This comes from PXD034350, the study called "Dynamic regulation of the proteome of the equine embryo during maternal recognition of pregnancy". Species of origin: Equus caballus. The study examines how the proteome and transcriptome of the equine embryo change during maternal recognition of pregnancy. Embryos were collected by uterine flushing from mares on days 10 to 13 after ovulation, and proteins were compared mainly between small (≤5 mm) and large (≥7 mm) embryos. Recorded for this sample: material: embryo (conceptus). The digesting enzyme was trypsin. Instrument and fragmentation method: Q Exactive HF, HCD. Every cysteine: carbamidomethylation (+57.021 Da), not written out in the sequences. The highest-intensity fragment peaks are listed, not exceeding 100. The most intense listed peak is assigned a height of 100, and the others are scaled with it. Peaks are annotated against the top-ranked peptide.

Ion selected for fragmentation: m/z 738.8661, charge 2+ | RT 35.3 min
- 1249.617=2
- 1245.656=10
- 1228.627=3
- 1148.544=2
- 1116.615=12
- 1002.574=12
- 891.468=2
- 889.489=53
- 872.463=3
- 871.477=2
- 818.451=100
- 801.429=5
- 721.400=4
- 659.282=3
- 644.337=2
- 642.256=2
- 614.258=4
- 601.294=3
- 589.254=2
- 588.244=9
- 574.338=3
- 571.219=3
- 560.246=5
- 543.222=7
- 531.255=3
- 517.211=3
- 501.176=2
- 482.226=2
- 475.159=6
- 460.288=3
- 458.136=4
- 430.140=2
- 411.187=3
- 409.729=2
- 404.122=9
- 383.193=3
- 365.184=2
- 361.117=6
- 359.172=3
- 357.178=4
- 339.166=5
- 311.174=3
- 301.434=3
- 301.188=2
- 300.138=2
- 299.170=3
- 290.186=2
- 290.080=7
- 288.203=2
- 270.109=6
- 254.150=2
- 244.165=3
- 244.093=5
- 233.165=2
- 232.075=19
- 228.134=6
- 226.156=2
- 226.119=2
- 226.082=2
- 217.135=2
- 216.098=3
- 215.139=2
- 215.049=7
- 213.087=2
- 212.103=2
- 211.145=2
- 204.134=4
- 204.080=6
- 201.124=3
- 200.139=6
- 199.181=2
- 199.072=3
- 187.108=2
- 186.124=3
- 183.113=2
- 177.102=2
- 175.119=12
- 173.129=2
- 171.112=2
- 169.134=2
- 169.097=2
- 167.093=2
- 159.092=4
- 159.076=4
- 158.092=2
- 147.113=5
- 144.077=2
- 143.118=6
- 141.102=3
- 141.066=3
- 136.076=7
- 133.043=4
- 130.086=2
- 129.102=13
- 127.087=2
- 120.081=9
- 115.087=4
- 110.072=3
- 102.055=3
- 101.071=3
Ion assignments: 175.119 (y1 +R); 288.203 (y2 +L); 460.288 (y4 +TA); 721.400 (y6 +FN); 818.451 (y7 +P); 409.729 (y7++); 889.489 (y8 +A); 1002.574 (y9 +L); 1116.615 (y10 +N); 1245.656 (y11 +E); 232.075 (b2 +AC); 361.117 (b3 +E); 475.159 (b4 +N); 588.244 (b5 +L); 659.282 (b6 +A); 158.092 (y1-NH3); 801.429 (y7-NH3); 871.477 (y8-H2O); 872.463 (y8-NH3); 1228.627 (y11-NH3); 458.136 (b4-NH3); 571.219 (b5-NH3); 642.256 (b6-NH3); 204.080 (a2); 560.246 (a5); 141.102 (int(AP-CO)); 169.097 (int(AP)); 200.139 (int(NL-CO)); 216.098 (int(NT)); 226.082 (int(EN-H2O)); 228.134 (int(NL)); 244.093 (int(EN)); 290.080 (int(CE)); 299.170 (int(NLA)); 339.166 (int(ENL-H2O)); 357.178 (int(ENL)); 359.172 (int(PFN)); 404.122 (int(CEN)); 517.211 (int(CENL)); 531.255 (int(PFNTA)); 644.337 (int(PFNTAL)); 102.055 (E immonium); 120.081 (F immonium); 133.043 (C(cam) immonium)
Potential peptides:
#1 ACENLAPFNTALR (0.99)
Mods: only the fixed ones
Molecular formula: C63H101N19O20S
Calculated monoisotopic mass: 1475.7191 Da
Bond coverage: 9 of 12
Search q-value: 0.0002
Protein: Aminoacyl tRNA synthase complex-interacting multifunctional protein 2 (AIMP2, F7D5D9)